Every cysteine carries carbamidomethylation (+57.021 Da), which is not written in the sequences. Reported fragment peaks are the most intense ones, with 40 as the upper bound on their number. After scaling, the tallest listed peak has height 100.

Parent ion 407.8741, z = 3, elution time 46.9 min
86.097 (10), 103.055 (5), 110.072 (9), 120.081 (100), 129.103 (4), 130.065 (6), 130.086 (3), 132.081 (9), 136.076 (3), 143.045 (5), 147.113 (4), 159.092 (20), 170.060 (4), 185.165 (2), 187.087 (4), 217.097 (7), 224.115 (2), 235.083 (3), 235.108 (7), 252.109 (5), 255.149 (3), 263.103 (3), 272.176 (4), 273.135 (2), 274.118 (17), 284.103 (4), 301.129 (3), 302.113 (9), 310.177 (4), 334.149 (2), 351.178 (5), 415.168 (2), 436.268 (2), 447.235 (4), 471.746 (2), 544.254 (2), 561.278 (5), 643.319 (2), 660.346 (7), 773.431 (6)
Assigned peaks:
147.113 → y1 +K
310.177 → y2 +Y
447.235 → y3 +H
561.278 → y4 +N
660.346 → y5 +V
773.431 → y6 +L
263.103 → b2 +FD
129.103 → y1-H2O
130.086 → y1-NH3
471.746 → y7-NH3(2+)
544.254 → b4-H2O
643.319 → b5-H2O
235.108 → a2
224.115 → int NH-CO
252.109 → int NH
273.135 → int HY-CO
274.118 → int DW-CO
301.129 → int HY
302.113 → int DW
351.178 → int VNH
86.097 → Imm-L/I
110.072 → Imm-H
120.081 → Imm-F
136.076 → Imm-Y
159.092 → Imm-W
Best candidate: FDWLVNHYK - near certain, 99%
Modified residues: none; Formula: C60H80N14O14; Theoretical neutral mass: 1220.5978 Da; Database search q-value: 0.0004; Order not fixed by the main ion series: F1-D2

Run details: Proteins were digested with trypsin. The method of fragmentation was HCD.